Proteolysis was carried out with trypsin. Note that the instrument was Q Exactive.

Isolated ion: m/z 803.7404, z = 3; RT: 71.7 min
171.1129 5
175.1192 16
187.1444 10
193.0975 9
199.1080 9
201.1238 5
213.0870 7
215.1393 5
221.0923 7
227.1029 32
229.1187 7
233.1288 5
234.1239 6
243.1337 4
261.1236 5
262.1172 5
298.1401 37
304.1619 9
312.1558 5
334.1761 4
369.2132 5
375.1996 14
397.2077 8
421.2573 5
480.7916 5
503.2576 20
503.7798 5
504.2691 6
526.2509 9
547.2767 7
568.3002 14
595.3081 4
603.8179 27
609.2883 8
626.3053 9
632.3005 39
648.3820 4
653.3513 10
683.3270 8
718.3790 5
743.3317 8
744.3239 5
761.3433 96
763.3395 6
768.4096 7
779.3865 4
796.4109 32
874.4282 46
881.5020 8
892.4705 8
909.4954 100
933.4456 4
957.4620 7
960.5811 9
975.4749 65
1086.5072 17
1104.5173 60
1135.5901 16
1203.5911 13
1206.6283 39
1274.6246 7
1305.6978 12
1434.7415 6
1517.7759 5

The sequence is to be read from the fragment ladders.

Since the precursor at m/z 803.7404 has charge 3+, its neutral mass is 2408.199 Da.

The y series goes from the C-terminus, and its starting value is water plus a proton (19.018):
y1 175.1192: +156.1014 = R
y2 304.1619: +129.0427 = E
y3 375.1996: +71.0377 = A
y4 503.2576: +128.0580 = Q
y5 632.3005: +129.0429 = E
y6 761.3433: +129.0428 = E
y7 874.4282: +113.0849 = L/I
y8 975.4749: +101.0467 = T
y9 1104.5173: +129.0424 = E
y10 1203.5911: +99.0738 = V
y11 1274.6246: +71.0335 = A
The whole peptide (MH+) lies 1134.58 above the last y ion, matching a gap, not read here

b series from the N-terminal end, starting value H+ (1.007):
b2 262.1172: +261.1099 = a gap consistent with F + N
b? 626.3053: +364.1881 = a gap, not read here
b? 683.3270: +57.0217 = G
b? 796.4109: +113.0839 = L/I
b? 909.4954: +113.0845 = L/I
b? 1135.5901: +226.0947 = a gap consistent with E + P
b? 1206.6283: +71.0382 = A
b? 1305.6978: +99.0695 = V
b? 1434.7415: +129.0437 = E

Combined: <gap 261.1099><gap 364.1881>GLL<gap 226.0947>AVETLEEQAER. These steps give only the mass of each gap. Each L may be isoleucine.

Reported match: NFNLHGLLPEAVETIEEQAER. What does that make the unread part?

NF weighs 261.111, for the gap of 261.1099.
NLH weighs 364.186, for the gap of 364.1881.
PE weighs 226.095, for the gap of 226.0947.
Whole peptide: calculated 2408.197 Da, measured 2408.199.

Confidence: almost certain
Interpreted peaks:
171.11,internal GL
175.12,y1
187.14,internal TI-CO
199.11,internal PE-CO
201.12,internal VE-CO
215.14,internal TI
227.10,internal PE
229.12,internal VE
234.12,a2
243.13,internal IE
262.12,b2
298.14,internal PEA
304.16,y2
375.20,y3
397.21,internal PEAV
421.26,internal LHGL
503.26,y4
503.78,b9++
504.27,y4 13C
526.25,internal PEAVE
568.30,b10++
595.31,b11-NH3++
603.82,b11++
626.31,b5
632.30,y5
653.35,b12++
683.33,b6
743.33,y6-H2O
744.32,y6-NH3
761.34,y6
768.41,a7
779.39,b7-NH3
796.41,b7
874.43,y7
881.50,a8
909.50,b8
957.46,y8-H2O
975.47,y8
1086.51,y9-H2O
1104.52,y9
1135.59,b10
1203.59,y10
1206.63,b11
1274.62,y11
1305.70,b12
1434.74,b13
1517.78,b14-H2O